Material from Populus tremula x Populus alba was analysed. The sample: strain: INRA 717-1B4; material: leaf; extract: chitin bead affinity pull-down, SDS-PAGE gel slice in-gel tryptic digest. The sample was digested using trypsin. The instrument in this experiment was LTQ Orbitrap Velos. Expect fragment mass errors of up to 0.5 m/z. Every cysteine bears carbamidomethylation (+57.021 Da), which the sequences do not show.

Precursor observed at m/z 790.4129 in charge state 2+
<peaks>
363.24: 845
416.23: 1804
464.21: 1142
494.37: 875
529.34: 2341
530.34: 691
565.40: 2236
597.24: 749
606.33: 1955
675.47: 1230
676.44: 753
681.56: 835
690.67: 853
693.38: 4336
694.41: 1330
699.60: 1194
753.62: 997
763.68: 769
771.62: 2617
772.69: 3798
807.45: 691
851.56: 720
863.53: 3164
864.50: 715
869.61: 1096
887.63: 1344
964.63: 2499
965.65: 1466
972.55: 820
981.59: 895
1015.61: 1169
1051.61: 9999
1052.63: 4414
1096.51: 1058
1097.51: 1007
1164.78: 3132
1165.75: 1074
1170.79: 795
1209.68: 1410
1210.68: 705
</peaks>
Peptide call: ISSQISTAVQTTSEK
Confidence: 0.99
Other possibilities: none close
PTMs: none; Molecular formula: C65H114N18O27; Monoisotopic mass: 1578.8101 Da; Precursor mass error: +0.7 ppm; Explained intensity: 69%; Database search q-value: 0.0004; Measured neutral mass: 1578.811 Da
Matched peaks:
- 1051.61: y10
- 1052.63: y10 M+1
- 693.38: y6
- 863.53: y8
- 1164.78: y11
- 964.63: y9
- 529.34: b5
- 565.40: y5
- 416.23: b4
- 965.65: y9 M+1
- 887.63: b9
- 694.41: y6 M+1
- 675.47: y6-H2O
- 1015.61: b10
- 464.21: y4
- 869.61: b9-H2O
- 1165.75: y11 M+1
- 690.67: y13²⁺
- 363.24: y3
- 681.56: y13-H2O²⁺
- 864.50: y8 M+1
- 530.34: b5 M+1